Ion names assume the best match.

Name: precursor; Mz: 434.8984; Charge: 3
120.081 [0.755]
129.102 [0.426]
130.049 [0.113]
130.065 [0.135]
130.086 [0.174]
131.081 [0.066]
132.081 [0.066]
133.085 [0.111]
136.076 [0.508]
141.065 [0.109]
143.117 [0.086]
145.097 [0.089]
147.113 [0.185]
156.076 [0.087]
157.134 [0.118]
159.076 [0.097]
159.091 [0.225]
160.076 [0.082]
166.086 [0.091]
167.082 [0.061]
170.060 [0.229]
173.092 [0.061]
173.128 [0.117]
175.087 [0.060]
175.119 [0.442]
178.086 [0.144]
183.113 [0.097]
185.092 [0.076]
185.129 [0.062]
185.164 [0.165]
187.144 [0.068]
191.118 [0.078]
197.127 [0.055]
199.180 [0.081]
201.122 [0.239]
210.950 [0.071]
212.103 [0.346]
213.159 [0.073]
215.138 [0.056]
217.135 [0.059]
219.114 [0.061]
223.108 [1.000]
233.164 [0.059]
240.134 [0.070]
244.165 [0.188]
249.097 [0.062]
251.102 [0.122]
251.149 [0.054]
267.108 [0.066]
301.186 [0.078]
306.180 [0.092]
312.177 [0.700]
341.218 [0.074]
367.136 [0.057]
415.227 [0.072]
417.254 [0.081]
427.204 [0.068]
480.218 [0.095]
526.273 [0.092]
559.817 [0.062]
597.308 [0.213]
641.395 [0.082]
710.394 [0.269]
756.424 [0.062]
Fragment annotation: 136.08 = imm Y, 175.12 = y1, 223.11 = a2, 251.10 = b2, 312.18 = y2, 427.20 = y3, 526.27 = y4, 597.31 = y5, 710.39 = y6
Proposed peptide: SYGTAILAVDHR
Match probability: 99%
Alternatives: none
Precursor error: +0.4 ppm | Bonds covered: 7 of 11 | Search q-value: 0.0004 | From protein: Quinone oxidoreductase-like protein 2 (Cryzl2, Q3UNZ8) | Precursor neutral mass: 1301.673 Da | Order not fixed by the main ion series: S1-Y2, G3-I6

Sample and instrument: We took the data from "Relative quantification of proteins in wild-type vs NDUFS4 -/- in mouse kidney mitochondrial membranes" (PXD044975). Species sampled: Mus musculus. Sample details: material: kidney mitochondrial membranes; genotype: wild type; health: healthy; time: age 4-5 weeks. The proteins had been digested by trypsin. Which instrument and fragmentation? Q Exactive HF and HCD.